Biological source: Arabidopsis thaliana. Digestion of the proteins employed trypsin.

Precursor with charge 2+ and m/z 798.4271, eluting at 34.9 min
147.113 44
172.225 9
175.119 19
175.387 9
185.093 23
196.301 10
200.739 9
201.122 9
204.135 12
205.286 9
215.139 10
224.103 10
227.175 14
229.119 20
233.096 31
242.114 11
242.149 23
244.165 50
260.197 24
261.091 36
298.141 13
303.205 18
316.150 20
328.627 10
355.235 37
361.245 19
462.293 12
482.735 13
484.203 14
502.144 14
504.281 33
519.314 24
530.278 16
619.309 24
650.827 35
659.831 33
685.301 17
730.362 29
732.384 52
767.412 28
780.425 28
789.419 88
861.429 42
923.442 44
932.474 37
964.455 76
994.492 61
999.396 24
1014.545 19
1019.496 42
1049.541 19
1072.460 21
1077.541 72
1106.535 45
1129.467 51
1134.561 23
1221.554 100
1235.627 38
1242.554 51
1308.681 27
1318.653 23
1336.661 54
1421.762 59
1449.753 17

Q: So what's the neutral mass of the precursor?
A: The neutral mass is 1594.840 Da, from (m/z − 1.00728) × 2.

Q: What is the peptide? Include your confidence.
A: MREIAEAYLGTTIK
Probability correct: 0.99

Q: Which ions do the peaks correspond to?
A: precursor-H2O++ at 789.419, b_8 at 964.455, b_9 at 1077.541, b_12 at 1336.661, y_1 at 147.113, b_11 at 1235.627, b_12-H2O++ at 659.831, b_6 at 730.362, y_2 at 260.197, y_5 at 519.314, b_12-H2O at 1318.653, b_10 at 1134.561, y_3 at 361.245, y_10-NH3 at 1049.541, b_13 at 1449.753, b_4 at 530.278, b_8++ at 482.735, y_4 at 462.293

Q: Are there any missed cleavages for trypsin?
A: Yes: after R2 (1 in all).